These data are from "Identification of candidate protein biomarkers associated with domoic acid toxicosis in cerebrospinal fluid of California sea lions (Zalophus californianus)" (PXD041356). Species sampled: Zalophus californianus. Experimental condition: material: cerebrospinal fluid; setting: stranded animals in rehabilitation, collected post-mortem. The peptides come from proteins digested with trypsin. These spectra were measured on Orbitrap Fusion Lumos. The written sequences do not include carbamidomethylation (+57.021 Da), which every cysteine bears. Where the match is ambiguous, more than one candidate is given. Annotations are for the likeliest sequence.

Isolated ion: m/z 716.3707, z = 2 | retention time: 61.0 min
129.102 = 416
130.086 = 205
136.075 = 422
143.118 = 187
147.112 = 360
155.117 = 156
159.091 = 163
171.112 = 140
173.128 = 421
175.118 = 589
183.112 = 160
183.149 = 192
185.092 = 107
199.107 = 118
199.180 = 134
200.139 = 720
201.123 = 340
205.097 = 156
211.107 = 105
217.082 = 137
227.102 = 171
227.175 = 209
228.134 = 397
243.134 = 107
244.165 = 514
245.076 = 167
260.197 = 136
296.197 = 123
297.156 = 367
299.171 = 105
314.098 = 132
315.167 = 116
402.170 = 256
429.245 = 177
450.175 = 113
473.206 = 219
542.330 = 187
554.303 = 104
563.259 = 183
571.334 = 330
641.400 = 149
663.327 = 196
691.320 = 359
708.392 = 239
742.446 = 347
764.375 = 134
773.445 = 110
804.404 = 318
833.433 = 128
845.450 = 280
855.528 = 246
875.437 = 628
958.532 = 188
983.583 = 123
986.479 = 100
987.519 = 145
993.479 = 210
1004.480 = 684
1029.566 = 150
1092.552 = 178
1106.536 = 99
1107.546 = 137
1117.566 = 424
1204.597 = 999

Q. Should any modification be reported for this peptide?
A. Nope.

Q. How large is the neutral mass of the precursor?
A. (m/z − 1.00728) × 2 = 1430.727 Da.

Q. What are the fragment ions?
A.
175.12	y1 +R
450.18	y3 +CD
563.26	y4 +L
691.32	y5 +Q
804.40	y6 +I
875.44	y7 +A
1004.48	y8 +E
1117.57	y9 +L
1204.60	y10 +S
228.13	b2 +NL
315.17	b3 +S
986.48	y8-H2O
211.11	b2-NH3
297.16	b3-H2O
200.14	a2

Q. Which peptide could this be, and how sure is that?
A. NLSLEAIQLCDR
Confidence in the match: confident